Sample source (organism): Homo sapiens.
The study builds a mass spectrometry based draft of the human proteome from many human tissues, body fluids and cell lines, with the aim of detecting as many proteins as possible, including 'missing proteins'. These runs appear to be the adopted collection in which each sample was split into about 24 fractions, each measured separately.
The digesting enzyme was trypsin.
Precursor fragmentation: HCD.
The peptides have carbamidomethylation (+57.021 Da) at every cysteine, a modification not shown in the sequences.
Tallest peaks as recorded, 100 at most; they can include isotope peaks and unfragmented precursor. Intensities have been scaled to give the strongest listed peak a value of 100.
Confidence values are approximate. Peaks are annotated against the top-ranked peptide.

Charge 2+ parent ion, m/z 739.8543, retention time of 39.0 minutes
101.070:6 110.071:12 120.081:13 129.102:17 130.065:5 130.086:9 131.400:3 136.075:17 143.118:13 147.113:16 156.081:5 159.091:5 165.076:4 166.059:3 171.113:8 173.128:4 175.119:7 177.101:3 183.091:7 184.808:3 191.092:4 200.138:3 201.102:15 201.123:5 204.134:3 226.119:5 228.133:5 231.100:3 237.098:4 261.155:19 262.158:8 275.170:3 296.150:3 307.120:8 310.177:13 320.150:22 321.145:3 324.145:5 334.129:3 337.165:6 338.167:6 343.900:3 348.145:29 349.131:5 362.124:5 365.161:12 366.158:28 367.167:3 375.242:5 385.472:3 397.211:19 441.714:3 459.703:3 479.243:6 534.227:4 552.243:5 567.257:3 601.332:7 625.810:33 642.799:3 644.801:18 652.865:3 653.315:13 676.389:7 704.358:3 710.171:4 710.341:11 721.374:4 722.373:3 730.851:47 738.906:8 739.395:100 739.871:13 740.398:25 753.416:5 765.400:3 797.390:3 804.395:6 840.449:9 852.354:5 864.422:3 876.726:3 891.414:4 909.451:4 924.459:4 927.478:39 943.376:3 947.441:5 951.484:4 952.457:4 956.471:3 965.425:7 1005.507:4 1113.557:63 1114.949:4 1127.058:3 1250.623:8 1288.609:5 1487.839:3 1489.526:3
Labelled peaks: 147.113 (y1); 310.177 (y2); 397.211 (y3); 753.416 (y7); 840.449 (y8); 927.478 (y9); 1113.557 (y10); 1250.623 (y11); 625.810 (y11^2); 366.158 (b2); 552.243 (b3); 129.102 (y1-H2O); 130.086 (y1-NH3); 479.243 (y4-NH3); 348.145 (b2-H2O); 534.227 (b3-H2O); 852.354 (b7-H2O); 965.425 (b8-H2O); 201.102 (a1); 338.167 (a2); 730.851 (p-H2O^2); 173.128 (internal-SL-CO); 201.123 (internal-SL); 296.150 (internal-HW-CO); 324.145 (internal-HW); 110.071 (imm H); 136.075 (imm Y); 159.091 (imm W)
Putative IDs:
  [Acetyl]-WHWSSGSLVSYK (99%)
Modified residues: acetylation on the N-terminus; Chemical formula: C70H95N17O19; Monoisotopic mass: 1477.6990 Da